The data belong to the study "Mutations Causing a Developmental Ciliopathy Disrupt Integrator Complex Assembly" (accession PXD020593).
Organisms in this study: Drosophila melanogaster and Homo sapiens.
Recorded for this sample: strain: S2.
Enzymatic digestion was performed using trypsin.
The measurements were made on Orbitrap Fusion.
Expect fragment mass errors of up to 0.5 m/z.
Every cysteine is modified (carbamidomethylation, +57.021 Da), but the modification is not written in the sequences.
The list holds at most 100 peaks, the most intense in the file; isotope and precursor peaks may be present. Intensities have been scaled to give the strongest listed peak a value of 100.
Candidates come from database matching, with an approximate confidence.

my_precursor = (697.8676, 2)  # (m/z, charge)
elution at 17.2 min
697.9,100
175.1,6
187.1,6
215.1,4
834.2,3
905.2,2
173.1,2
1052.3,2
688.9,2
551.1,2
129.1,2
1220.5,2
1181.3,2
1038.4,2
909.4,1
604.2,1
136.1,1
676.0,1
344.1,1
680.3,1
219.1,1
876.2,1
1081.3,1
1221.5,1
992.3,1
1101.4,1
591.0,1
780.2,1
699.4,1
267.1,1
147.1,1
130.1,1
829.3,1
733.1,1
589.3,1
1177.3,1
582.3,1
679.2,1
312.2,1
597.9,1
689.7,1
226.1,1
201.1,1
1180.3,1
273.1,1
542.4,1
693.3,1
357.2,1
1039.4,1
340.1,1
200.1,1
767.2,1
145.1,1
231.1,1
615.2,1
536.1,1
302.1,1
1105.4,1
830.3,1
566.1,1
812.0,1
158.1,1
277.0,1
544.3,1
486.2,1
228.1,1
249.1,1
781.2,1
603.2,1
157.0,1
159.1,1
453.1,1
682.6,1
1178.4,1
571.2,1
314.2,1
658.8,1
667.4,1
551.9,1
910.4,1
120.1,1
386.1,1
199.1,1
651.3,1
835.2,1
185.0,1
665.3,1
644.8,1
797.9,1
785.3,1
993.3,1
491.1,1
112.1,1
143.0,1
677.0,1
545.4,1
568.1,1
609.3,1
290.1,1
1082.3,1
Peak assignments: y1 +R = 175.1; y2 +D = 290.1; y4 +YL = 566.1; y5 +L = 679.2; y6 +T = 780.2; y7 +E = 909.4; y8 +E = 1038.4; y9²⁺ +R = 597.9; b2 +SL = 201.1; b3 +R = 357.2; b4 +E = 486.2; b5 +E = 615.2; b7 +TL = 829.3; b8 +Y = 992.3; b9 +L = 1105.4; b10 +D = 1220.5; y1-H2O = 157.0; y3-NH3 = 386.1; b3-NH3 = 340.1; a2 = 173.1; p-H2O²⁺ = 688.9; imm Y = 136.1; y6 iso1 = 781.2; b7 iso1 = 830.3; y7 iso1 = 910.4; b8 iso1 = 993.3; y8 iso1 = 1039.4; b10 iso1 = 1221.5
Assignment: SLREETLYLDR (0.99)
Molecular formula: C60H99N17O21
Calculated mass: 1393.7201 Da
Mass error: +0.4 ppm
Explained intensity: 16%
Bonds covered: 9 of 10
Taxon: Drosophila melanogaster
Order taken from the database: S1-L2